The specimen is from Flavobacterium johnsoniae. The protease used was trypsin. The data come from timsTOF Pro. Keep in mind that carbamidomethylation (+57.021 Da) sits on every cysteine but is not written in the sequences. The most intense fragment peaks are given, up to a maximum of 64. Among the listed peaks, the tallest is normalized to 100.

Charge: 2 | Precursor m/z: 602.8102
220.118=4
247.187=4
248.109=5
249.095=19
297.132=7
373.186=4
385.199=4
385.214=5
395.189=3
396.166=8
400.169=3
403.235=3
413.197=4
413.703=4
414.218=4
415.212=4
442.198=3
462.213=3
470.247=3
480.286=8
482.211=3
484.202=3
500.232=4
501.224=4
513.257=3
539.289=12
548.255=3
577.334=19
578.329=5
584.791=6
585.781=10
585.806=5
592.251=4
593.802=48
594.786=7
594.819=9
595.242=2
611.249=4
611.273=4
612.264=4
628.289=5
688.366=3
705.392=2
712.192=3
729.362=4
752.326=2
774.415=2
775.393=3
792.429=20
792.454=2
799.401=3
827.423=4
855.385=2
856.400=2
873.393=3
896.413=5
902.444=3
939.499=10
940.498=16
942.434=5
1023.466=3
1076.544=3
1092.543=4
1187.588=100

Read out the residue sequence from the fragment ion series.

The precursor's neutral mass is 1203.606 Da, given m/z 602.8102 and charge 2+.

y ladder as read from the C-terminus, with water plus a proton (19.018) as the base:
y ion 480.286: +461.268 = residues left unassigned
y ion 577.334: +97.048 = P
y ion 705.392: +128.058 = Q
y ion 792.429: +87.037 = S
y ion 939.499: +147.070 = F
y ion 1076.544: +137.045 = H
Delta mass, final y ion to intact peptide (MH+): 128.07 = Q

We read the b series from the N-terminus, starting from a proton (1.007):
b ion 413.197: +412.190 = residues left unassigned
b ion 500.232: +87.035 = S
b ion 628.289: +128.057 = Q

These steps get as far as QHFSQP[gap 461.268], leaving the gaps open.

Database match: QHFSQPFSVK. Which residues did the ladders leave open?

461.268 Da is FSVK, whose residues add up to 461.264.
Calculated mass 1203.604 Da; observed 1203.606 Da.

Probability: 0.99
Ions assigned: 593.802 (parent-H2O(2+)), 792.429 (y7), 577.334 (y5), 249.095 (b2-NH3), 939.499 (y8), 480.286 (y4), 396.166 (b3-NH3), 942.434 (b8-NH3), 628.289 (b5), 248.109 (b2-H2O), 413.197 (b3), 385.199 (a3), 500.232 (b4), 611.249 (b5-NH3), 688.366 (y6-NH3), 1076.544 (y9), 482.211 (b4-H2O), 470.247 (y8(2+)), 395.189 (b3-H2O), 775.393 (y7-NH3), 855.385 (b7-NH3), 774.415 (y7-H2O), 705.392 (y6)